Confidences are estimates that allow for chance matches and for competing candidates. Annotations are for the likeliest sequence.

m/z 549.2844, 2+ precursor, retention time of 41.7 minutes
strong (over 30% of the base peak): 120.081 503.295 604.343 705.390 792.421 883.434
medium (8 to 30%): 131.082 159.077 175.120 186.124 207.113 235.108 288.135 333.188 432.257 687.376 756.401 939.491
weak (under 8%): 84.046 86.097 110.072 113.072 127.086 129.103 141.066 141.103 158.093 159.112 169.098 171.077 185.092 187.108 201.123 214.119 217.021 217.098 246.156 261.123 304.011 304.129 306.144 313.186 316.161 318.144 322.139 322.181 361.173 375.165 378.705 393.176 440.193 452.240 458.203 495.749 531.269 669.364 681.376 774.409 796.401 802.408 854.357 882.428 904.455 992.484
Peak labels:
- y1 +R, 175.12
- y2 +A, 246.16
- y3 +S, 333.19
- y4 +V, 432.26
- y5 +A, 503.30
- y6 +T, 604.34
- y7 +T, 705.39
- y8 +S, 792.42
- y9 +F, 939.49
- b2 +AS, 159.08
- b3 +F, 306.14
- b4 +S, 393.18
- y1-NH3, 158.09
- y3-NH3, 316.16
- y7-H2O, 687.38
- y8-H2O, 774.41
- b2-H2O, 141.07
- b3-H2O, 288.14
- b4-H2O, 375.17
- a2, 131.08
- internal VS-CO, 159.11
- internal VS-H2O, 169.10
- internal VS, 187.11
- internal SF-CO, 207.11
- internal SF-H2O, 217.10
- internal SF, 235.11
- internal SFS-H2O, 304.13
- internal SFS, 322.14
- internal STTA, 361.17
- F immonium, 120.08
Leading candidate: ASFSTTAVSAR
Estimated probability: 99%
PTMs: none; Share of listed intensity explained: 76%; Bond coverage: 9 of 10; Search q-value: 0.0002; Source protein: Syntaxin-binding protein 1 (STXBP1, P61764); Residues: 508-518; Organism: Homo sapiens; Measured neutral mass: 1096.554 Da

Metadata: Sample: Homo sapiens. Recorded for this sample: extract: MHC class I immunoprecipitated peptides. Undigested sample; no protease applied. What were the spectra measured on? orbitrap.